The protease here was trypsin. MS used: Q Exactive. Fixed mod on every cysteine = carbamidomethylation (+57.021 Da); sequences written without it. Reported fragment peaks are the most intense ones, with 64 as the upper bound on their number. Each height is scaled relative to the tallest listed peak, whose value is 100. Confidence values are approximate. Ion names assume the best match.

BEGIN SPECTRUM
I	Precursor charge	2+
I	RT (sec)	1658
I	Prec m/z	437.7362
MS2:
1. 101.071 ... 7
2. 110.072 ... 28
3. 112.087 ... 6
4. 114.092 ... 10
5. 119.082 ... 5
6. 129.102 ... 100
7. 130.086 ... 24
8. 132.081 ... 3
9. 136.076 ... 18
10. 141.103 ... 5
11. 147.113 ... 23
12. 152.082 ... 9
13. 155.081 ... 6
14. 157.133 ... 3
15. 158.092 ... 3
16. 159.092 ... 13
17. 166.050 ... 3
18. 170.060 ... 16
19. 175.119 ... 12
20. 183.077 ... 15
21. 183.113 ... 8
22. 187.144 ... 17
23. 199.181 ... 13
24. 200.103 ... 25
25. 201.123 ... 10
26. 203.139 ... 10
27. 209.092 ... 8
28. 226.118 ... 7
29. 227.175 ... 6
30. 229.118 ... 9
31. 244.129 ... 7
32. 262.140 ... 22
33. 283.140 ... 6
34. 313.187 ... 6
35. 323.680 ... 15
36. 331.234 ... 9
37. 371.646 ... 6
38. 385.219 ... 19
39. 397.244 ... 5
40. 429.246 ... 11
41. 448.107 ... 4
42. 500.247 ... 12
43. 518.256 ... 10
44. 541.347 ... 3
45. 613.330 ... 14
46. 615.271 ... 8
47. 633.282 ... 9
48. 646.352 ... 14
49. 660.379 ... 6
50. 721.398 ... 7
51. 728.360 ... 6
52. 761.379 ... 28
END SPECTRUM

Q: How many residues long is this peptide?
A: Number of residues: 7.

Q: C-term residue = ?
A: Residue: lysine (K).

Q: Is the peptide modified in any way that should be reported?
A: Nope.

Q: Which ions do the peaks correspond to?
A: y1 (147.113) | y2 (262.140) | y5 (646.352) | y5^2 (323.680) | y6 (761.379) | b2 (229.118) | b4 (500.247) | b5 (613.330) | b6 (728.360) | y1-H2O (129.102) | y1-NH3 (130.086) | y2-H2O (244.129) | a2 (201.123) | int DRL (385.219) | imm. R-NH3 (112.087)

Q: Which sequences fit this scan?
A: LDDRLDK
Assignment confidence: fairly confident

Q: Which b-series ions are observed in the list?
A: b2, b4, b5 and b6.

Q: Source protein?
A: Complement C3 (C3, F7BTW7), residues 1528 to 1534.